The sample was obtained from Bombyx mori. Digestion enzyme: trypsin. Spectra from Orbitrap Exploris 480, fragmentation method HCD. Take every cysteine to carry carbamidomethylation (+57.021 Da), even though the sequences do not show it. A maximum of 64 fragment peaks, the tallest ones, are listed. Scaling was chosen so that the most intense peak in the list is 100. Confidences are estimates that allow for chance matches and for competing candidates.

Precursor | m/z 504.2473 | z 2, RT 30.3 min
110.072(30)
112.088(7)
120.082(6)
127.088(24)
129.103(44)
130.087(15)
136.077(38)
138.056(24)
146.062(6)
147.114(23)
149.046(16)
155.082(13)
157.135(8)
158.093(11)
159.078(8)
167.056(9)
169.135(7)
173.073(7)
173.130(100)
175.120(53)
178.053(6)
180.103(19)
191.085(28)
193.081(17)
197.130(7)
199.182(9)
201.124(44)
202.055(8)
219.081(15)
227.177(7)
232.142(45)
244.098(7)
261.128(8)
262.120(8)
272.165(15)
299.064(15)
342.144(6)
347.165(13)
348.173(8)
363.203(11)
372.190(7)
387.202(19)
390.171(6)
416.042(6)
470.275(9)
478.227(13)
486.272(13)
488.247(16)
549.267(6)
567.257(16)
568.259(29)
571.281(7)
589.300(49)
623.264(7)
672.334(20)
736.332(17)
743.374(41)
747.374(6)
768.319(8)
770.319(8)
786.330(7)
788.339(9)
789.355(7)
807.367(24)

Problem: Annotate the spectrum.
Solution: {"y1": 175.12, "y3": 387.20, "y4": 488.25, "y5": 589.30, "y6": 736.33, "y7": 807.37, "b2": 201.12, "b3": 272.17, "y1-NH3": 158.09, "y5-H2O": 571.28, "y6-CH4SO": 672.33, "y7-CH4SO": 743.37, "y7-H2O": 789.36, "a2": 173.13, "imm(R-NH3)": 112.09}

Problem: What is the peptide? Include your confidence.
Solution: SLAM(+15.99)TTPDR - confident, 99%

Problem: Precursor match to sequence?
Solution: The deviation from the calculated m/z of 504.2449 is +4.7 ppm.

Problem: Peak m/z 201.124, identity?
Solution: At m/z 201.124: b2, corresponding to the first 2 residues (SL), charge 1+.

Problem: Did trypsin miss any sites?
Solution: None present.

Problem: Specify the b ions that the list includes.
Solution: b2 and b3.